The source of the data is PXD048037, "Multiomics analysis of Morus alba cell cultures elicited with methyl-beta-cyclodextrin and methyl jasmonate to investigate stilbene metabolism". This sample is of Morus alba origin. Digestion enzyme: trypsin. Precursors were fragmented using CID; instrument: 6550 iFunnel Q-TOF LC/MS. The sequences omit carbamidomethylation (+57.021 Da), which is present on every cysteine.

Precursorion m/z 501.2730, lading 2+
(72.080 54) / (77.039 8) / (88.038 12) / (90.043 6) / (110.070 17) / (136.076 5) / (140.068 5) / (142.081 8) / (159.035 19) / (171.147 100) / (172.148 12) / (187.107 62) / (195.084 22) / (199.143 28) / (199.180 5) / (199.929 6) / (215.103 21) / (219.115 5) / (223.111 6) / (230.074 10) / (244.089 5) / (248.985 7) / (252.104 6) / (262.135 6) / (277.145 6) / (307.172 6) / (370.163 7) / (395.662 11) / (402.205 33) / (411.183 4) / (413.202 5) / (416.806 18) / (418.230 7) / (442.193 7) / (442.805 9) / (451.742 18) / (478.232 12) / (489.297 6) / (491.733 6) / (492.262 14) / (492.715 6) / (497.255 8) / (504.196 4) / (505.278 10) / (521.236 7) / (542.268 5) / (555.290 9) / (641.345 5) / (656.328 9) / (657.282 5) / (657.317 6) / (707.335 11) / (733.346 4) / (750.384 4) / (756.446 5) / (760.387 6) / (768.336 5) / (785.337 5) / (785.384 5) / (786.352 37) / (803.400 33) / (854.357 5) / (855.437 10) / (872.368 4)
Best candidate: VVFTHGVDK
P(correct): 99%
Error: -2.7 ppm | Matched intensity: 55% | Backbone bonds with an ion: 8 of 8 | Protein match: Patellin-3 (L484_008304, W9RNQ0) | Measured neutral mass: 1000.531 Da | Order taken from the database: none
Assigned peaks: 72.080 = immonium V; 88.038 = immonium D; 110.070 = immonium H; 171.147 = a2; 187.107 = int. VD-CO; 199.143 = b2; 215.103 = int. VD; 262.135 = y2; 402.205 = y7²⁺; 418.230 = y4; 451.742 = y8²⁺; 492.262 = prec-H2O²⁺; 555.290 = y5; 641.345 = b6; 656.328 = y6; 785.384 = y7-H2O; 803.400 = y7; 855.437 = b8